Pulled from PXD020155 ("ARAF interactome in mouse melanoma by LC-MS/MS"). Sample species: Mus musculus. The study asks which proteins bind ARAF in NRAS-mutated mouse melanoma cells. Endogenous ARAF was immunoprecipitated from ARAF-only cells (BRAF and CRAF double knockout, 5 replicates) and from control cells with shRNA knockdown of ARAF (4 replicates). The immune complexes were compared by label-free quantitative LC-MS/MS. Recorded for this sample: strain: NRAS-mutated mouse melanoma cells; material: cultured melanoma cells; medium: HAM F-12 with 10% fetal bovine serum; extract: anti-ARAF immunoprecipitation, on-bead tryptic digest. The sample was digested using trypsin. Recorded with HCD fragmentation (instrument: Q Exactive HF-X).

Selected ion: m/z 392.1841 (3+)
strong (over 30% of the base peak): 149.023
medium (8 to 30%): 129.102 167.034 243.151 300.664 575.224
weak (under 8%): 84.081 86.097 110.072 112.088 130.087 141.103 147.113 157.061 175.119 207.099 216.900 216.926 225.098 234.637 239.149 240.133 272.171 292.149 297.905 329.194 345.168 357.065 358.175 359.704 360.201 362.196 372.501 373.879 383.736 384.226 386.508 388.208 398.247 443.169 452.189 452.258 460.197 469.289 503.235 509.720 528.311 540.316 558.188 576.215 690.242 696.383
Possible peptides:
#1 RGMDDDRGPR (99%)
PTMs: none
Elemental formula: C44H75N19O17S
Monoisotopic mass: 1173.5309 Da
Backbone bonds with an ion: 8 of 9
Taxon: Mus musculus
Measured neutral mass: 1173.530 Da
Order not fixed by the main ion series: G2-M3
Fragment assignments: imm R-NH3 112.088; y1 175.119; y4-NH3^2 234.637; y4^2 243.151; y2 272.171; y5-NH3^2 292.149; y5^2 300.664; y3 329.194; b3 345.168; y6^2 358.175; prec-NH3^3 386.508; b4-NH3 443.169; b8^2 452.189; b4 460.197; y9^2 509.720; b5 575.224; b6 690.242